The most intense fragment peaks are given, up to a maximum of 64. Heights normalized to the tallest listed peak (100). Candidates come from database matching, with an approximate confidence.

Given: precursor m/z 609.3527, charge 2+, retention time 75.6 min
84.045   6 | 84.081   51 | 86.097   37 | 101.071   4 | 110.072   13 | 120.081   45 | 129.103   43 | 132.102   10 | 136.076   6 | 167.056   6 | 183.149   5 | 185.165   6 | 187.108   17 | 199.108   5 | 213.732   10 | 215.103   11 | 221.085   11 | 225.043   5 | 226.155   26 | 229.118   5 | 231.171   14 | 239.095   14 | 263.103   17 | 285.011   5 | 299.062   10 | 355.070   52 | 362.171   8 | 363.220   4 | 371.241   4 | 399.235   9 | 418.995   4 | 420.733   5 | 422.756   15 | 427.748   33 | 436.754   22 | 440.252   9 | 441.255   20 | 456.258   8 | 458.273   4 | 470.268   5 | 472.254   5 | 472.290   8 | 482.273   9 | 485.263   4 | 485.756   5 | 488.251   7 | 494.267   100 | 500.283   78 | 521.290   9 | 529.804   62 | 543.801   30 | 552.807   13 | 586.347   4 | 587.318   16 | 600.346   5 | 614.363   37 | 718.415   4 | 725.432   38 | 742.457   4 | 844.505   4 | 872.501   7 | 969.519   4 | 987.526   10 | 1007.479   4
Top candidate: RELTPKFDVI
Estimated probability: 0.99
Formula: C56H92N14O16
Calculated mass: 1216.6816 Da
Mass error: +7.6 ppm
Intensity explained: 62%
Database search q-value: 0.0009
Taxon: Homo sapiens
Neutral mass: 1216.691 Da
Residues whose order the peaks leave open: R1-L3, P5-K6
Assignments:
84.045: E-H2O immonium
84.081: K-NH3 immonium
86.097: L/I immonium
120.081: F immonium
132.102: y1
187.108: DV-CO internal
199.108: TP internal
215.103: DV internal
226.155: PK internal
231.171: y2
263.103: FD internal
362.171: FDV internal
363.220: b6++
371.241: a3
399.235: b3
427.748: b7-H2O++
436.754: b7++
472.290: a4
482.273: b4-H2O
485.263: b8-H2O++
485.756: b8-NH3++
488.251: PKFD internal
494.267: b8++
500.283: b4
543.801: b9++
587.318: PKFDV internal
600.346: precursor-H2O++
718.415: y6
725.432: b6
844.505: a7
872.501: b7
969.519: b8-H2O
987.526: b8

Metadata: The sample is from Homo sapiens. Recorded for this sample: strain: HAP1; material: cultured cells; extract: HLA class I immunopeptides (W6/32 immunoprecipitation). Keep in mind that nobody digested this sample with a protease before measuring it. Fragmentation by HCD; spectra measured on Q Exactive HF.